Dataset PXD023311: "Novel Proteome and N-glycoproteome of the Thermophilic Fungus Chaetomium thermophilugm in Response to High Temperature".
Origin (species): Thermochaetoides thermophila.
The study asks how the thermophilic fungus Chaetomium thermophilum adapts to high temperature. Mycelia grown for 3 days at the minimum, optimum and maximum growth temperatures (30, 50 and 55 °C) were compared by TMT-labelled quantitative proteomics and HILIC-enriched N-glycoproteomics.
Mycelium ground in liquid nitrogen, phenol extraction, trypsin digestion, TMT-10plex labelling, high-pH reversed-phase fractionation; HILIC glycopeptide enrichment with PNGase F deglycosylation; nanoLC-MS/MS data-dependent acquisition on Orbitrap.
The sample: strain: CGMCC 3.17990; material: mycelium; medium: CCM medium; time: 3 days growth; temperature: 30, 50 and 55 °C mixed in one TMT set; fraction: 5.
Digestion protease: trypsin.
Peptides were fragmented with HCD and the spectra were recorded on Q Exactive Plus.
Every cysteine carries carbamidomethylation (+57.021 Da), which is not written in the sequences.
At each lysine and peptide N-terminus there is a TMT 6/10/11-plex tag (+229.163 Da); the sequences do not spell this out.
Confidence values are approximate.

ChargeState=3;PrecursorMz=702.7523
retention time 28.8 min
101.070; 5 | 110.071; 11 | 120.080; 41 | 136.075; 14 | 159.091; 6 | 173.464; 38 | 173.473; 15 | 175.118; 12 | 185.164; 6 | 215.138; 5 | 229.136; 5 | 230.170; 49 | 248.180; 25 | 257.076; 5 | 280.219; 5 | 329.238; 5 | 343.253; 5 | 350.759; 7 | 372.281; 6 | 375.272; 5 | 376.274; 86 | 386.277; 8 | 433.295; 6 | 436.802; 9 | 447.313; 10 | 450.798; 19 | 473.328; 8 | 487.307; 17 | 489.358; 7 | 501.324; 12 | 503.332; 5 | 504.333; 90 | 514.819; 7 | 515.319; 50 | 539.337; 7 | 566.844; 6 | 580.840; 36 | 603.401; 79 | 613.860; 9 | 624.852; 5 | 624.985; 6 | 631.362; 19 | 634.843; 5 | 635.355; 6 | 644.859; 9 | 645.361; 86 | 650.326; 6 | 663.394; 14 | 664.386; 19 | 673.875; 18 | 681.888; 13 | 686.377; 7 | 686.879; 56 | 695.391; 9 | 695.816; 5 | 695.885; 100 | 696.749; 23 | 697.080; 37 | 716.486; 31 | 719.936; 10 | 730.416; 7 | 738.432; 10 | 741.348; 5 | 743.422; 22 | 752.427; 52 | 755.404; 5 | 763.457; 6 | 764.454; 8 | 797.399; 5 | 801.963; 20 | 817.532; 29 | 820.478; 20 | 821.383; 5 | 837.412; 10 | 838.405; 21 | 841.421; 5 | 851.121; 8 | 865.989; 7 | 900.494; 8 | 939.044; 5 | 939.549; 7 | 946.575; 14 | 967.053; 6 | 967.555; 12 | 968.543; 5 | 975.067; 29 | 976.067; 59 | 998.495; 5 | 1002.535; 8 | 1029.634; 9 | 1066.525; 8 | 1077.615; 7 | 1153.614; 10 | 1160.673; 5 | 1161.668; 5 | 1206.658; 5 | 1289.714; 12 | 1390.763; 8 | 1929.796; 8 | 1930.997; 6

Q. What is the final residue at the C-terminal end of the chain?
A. K (lysine).

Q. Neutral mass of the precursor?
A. Mass (neutral) 2105.235 Da, computed as (m/z − 1.00728) × 3.

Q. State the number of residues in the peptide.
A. 12 amino acid residues.

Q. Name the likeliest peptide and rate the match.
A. KLAEEMETLVQK (0.99)

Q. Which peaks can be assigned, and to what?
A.
mz,ion
695.885,b8^2
504.333,y2
376.274,y1
645.361,b7^2
603.401,y3
686.879,b8-H2O^2
752.427,b9^2
515.319,b5^2
230.170,intact tag
697.080,precursor-NH3^3
580.840,b6^2
716.486,y4
817.532,y5
696.749,precursor-H2O^3
743.422,b9-H2O^2
801.963,b10^2
450.798,b4^2
487.307,y2-NH3
946.575,y6
1289.714,b7
1029.634,b5
1390.763,b8
386.277,b3^2
1077.615,y7
350.759,b2^2
865.989,b11^2
215.138,int TL
1206.658,y8
1161.668,b6 iso1
1160.673,b6
101.070,imm(Q)